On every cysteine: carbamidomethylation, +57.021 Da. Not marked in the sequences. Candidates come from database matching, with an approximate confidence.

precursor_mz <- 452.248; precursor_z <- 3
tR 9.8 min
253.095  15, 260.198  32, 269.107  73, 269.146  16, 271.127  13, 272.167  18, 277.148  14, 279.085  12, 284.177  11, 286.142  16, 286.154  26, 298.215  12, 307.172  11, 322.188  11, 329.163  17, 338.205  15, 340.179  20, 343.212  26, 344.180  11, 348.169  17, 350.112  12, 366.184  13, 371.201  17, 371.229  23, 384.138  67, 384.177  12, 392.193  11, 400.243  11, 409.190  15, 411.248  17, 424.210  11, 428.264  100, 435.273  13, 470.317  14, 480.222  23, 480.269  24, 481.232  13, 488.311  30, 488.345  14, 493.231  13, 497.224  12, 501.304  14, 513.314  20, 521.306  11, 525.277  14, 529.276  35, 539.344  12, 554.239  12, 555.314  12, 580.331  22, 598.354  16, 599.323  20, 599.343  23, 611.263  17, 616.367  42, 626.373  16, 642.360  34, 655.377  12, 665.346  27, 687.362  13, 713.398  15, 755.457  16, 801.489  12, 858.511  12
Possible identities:
* MHDLGGKQVEIK - 99%
Modified residues: none
Elemental formula: C58H99N17O18S
Intensity explained: 30%
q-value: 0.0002
Protein match: RRM domain-containing protein (LOC123413593, A0A8I6YGZ0)
Annotated peaks:
ion	m/z
y2 +IK	260.198
y4 +VE	488.311
y5 +Q	616.367
y7 +GK	801.489
y8 +G	858.511
b2 +MH	269.107
b3 +D	384.138
b4 +L	497.224
b5 +G	554.239
b6 +G	611.263
y3-18	371.229
y5-18	598.354
y5-17	599.343
internal DLG	286.142

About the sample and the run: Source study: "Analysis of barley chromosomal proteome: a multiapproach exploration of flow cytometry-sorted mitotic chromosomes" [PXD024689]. The sample material stems from Hordeum vulgare. Sample conditions: strain: Morex. Digested with trypsin. The experiment used maXis as its mass spectrometer.